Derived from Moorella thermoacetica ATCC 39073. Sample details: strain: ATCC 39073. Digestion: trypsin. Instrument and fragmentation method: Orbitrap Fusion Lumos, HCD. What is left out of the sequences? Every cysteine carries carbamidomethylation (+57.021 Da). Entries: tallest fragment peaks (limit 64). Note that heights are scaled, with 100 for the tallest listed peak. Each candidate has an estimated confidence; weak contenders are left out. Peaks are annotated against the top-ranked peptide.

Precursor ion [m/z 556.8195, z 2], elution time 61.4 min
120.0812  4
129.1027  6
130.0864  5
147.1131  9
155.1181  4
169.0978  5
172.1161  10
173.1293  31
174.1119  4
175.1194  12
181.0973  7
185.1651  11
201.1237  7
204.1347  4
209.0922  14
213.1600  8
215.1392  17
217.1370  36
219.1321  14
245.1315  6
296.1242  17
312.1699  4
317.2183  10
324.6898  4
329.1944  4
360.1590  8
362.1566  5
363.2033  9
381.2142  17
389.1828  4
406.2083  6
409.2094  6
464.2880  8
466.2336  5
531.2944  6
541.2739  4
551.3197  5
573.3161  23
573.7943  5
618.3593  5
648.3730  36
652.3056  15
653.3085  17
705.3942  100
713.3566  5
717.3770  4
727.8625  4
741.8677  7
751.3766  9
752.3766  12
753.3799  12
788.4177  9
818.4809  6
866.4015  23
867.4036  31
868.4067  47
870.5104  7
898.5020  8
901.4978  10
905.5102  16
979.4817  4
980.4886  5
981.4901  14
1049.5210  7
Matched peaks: -
Peptide: not identified